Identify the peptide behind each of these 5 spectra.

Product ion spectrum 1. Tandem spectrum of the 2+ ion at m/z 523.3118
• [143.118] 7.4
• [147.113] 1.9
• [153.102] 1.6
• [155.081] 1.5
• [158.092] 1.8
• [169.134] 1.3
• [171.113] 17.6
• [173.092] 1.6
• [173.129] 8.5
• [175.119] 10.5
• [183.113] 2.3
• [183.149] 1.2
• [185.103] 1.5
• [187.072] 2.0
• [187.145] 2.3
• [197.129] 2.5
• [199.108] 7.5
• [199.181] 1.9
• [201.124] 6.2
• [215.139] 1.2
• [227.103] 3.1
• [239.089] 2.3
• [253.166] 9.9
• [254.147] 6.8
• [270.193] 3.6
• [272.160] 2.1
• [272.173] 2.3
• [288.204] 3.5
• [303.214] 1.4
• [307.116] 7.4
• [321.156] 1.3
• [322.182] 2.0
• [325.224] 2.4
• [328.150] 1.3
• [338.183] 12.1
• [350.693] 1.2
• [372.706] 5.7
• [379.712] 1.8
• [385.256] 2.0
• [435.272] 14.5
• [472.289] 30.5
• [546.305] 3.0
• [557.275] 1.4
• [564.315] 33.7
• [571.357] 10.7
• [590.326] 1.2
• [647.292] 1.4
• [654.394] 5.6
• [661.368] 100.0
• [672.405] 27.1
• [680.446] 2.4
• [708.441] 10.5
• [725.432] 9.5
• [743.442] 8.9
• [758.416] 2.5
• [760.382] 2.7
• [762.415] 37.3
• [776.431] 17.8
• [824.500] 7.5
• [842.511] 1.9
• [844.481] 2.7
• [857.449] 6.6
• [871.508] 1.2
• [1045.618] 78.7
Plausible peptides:
1. IRPVLEYR (90%)
Error: +1.0 ppm
Explained intensity: 44%
Bond coverage: 3 of 7
Protein: Cap-specific mRNA (nucleoside-2'-O-)-methyltransferase 1 (Cmtr1, Q9DBC3)
Protein's organism: Mus musculus
Matched peaks: 158.092 (y1-17); 175.119 (y1); 253.166 (b2-17); 270.193 (b2); 321.156 (y2-17); 338.183 (y2); 379.712 (y6-18^2+); 661.368 (y5-18); 680.446 (a6); 708.441 (b6); 758.416 (y6-18); 776.431 (y6); 871.508 (b7); 1045.618 (p)

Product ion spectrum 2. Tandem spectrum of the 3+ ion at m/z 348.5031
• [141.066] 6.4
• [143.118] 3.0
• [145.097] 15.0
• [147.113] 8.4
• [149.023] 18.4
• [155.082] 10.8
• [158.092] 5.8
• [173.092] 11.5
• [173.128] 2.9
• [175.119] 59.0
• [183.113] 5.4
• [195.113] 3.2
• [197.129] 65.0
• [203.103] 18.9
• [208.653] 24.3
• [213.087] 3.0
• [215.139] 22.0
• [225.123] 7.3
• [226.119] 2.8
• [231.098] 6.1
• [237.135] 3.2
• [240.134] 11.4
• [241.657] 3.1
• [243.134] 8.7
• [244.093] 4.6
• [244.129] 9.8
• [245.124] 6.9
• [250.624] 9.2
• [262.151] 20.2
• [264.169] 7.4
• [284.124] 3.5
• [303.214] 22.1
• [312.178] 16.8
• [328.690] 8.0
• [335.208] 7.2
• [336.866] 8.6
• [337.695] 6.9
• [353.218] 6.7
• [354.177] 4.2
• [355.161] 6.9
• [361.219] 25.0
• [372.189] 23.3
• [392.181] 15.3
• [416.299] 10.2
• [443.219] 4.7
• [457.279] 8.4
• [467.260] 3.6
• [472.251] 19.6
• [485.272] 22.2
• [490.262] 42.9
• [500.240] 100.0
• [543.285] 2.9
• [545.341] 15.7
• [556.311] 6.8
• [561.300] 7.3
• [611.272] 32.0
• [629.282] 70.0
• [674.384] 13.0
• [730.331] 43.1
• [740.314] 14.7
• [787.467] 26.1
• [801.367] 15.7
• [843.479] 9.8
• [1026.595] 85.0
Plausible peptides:
1. ELATEGMHR (99%)
Error: +0.9 ppm
Explained intensity: 38%
Bond coverage: 7 of 8
Protein: Leucine--tRNA ligase, cytoplasmic (Lars1, Q8BMJ2)
Protein's organism: Mus musculus
Matched peaks: 158.092 (y1-17); 175.119 (y1); 215.139 (a2); 225.123 (b2-18); 243.134 (b2); 250.624 (y4^2+); 312.178 (y2); 392.181 (y7-18^2+); 443.219 (y3); 500.240 (y4); 611.272 (y5-18); 629.282 (y5); 730.331 (y6); 801.367 (y7)

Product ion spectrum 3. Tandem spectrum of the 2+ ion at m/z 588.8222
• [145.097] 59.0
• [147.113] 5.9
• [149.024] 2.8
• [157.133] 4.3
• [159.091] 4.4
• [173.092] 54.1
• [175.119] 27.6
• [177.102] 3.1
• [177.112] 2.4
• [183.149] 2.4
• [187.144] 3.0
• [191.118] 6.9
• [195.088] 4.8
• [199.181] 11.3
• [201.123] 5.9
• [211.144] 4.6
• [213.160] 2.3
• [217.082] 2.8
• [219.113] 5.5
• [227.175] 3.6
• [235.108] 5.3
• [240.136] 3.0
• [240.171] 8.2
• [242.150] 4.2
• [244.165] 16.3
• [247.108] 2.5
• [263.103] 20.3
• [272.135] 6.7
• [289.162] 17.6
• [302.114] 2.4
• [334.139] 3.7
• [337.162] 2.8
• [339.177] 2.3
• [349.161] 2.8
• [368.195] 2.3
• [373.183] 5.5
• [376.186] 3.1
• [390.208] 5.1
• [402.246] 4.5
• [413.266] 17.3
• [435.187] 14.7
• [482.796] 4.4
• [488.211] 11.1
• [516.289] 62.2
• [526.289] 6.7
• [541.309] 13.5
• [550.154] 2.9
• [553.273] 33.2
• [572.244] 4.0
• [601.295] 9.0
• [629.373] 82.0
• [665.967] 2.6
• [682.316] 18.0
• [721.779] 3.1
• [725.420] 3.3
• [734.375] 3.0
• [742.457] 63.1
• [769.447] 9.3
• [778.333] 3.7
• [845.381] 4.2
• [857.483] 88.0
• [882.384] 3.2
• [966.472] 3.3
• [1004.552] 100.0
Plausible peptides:
1. TAFDLLNLNR (99%)
Error: -0.0 ppm
Explained intensity: 71%
Bond coverage: 8 of 9
Protein: Integrator complex subunit 6 (Ints6, Q6PCM2)
Protein's organism: Mus musculus
Matched peaks: 145.097 (a2); 173.092 (b2); 175.119 (y1); 191.118 (int AF-28); 199.181 (int LL-28); 219.113 (int AF); 227.175 (int LL); 235.108 (int FD-28); 263.103 (int FD); 272.135 (y2-17); 289.162 (y2); 334.139 (int AFD); 376.186 (int FDL); 402.246 (y3); 435.187 (b4); 516.289 (y4); 629.373 (y5); 742.457 (y6); 857.483 (y7); 1004.552 (y8)

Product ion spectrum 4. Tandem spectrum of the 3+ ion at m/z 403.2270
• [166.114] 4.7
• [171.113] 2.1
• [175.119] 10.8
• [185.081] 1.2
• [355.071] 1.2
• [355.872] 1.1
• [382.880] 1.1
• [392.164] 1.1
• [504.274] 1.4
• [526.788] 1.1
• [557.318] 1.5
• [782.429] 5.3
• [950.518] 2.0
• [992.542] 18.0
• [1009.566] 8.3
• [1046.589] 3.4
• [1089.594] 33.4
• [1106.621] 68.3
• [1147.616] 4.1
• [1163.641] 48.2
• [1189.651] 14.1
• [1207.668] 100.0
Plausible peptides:
1. TPARPQPERR (99%)
Error: +0.8 ppm
Explained intensity: 76%
Bond coverage: 6 of 9
Protein: H1.10 linker histone (H1f10, A0A991ENW0)
Protein's organism: Mus musculus
Matched peaks: 166.114 (y2^2+); 171.113 (a2); 175.119 (y1); 557.318 (y4); 782.429 (y6); 992.542 (y8-17); 1009.566 (y8); 1089.594 (y9-17); 1106.621 (y9); 1207.668 (p)

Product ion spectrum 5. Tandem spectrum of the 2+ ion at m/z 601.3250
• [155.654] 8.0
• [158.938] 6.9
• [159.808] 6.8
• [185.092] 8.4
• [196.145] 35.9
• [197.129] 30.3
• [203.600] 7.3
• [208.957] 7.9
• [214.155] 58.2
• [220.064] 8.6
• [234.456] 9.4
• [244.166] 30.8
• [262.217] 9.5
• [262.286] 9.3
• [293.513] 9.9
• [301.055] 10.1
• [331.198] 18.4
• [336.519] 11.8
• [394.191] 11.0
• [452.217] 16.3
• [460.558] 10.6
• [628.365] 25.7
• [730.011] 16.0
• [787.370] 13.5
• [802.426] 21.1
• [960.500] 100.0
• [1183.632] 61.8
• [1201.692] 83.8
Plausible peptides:
1. QIASSSPSLSPK (90%)
Error: +0.4 ppm
Explained intensity: 39%
Bond coverage: 5 of 11
Protein: Protein TANC1 (Tanc1, Q0VGY8)
Protein's organism: Mus musculus
Matched peaks: 214.155 (a2); 244.166 (y2); 331.198 (y3); 628.365 (y6); 802.426 (y8); 960.500 (y10)

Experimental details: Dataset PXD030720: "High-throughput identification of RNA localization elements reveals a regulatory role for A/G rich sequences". The sample material stems from Mus musculus. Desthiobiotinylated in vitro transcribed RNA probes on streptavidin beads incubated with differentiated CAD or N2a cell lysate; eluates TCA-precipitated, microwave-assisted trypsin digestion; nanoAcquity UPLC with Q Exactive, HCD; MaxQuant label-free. Enzyme used for proteolysis: trypsin. The instrument in this experiment was Q Exactive HF. Charge deconvolution was applied to those fragments whose charge was readable.